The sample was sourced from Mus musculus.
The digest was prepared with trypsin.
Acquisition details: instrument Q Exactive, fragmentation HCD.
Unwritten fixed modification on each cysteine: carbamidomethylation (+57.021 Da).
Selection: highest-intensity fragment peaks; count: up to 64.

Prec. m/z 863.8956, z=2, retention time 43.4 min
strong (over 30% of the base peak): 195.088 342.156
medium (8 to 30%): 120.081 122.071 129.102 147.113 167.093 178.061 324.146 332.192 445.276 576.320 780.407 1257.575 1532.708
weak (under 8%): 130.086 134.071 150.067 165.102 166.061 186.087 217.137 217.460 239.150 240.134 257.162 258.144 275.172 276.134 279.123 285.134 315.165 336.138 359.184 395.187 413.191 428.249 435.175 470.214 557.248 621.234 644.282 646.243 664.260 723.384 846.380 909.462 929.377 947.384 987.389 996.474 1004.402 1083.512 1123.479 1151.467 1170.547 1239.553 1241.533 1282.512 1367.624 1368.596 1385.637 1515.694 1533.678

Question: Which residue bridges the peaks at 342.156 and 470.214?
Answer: Here the gap is 128.058, a match for glutamine (Q) with its residue mass of 128.059.

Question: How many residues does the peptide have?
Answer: 16 amino acid residues.

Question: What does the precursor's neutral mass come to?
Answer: 1725.777 Da, i.e. (m/z − 1.00728) × 2.

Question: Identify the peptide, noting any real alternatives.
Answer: GHFQSSSSEGFMLGQK
Probability: 0.99

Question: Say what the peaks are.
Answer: 147.113 is y1; 275.172 is y2; 332.192 is y3; 445.276 is y4; 576.320 is y5; 723.384 is y6; 780.407 is y7; 996.474 is y9; 1083.512 is y10; 1170.547 is y11; 1257.575 is y12; 1385.637 is y13; 1532.708 is y14; 195.088 is b2; 342.156 is b3; 470.214 is b4; 557.248 is b5; 644.282 is b6; 947.384 is b9; 1004.402 is b10; 1151.467 is b11; 1282.512 is b12; 129.102 is y1-H2O; 130.086 is y1-NH3; 257.162 is y2-H2O; 258.144 is y2-NH3; 315.165 is y3-NH3; 428.249 is y4-NH3; 1239.553 is y12-H2O; 1367.624 is y13-H2O; 1368.596 is y13-NH3; 324.146 is b3-H2O; 929.377 is b9-H2O; 987.389 is b10-NH3; 167.093 is a2; 1123.479 is a11; 186.087 is internal GQ; 276.134 is internal FQ; 285.134 is internal HF; 336.138 is internal GFM; 413.191 is internal HFQ; 120.081 is imm F

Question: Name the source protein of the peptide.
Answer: Svs2 protein (Semg1, Q3B802), residues 29 to 44; number of other genes with the same peptide: 1.

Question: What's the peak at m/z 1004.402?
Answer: m/z 1004.402 is b10: the first 10 residues (GHFQSSSSEG), charge 1+.

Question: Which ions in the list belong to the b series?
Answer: b2, b3, b4, b5, b6, b9, b10, b11 and b12.

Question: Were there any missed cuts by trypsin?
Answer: No, none.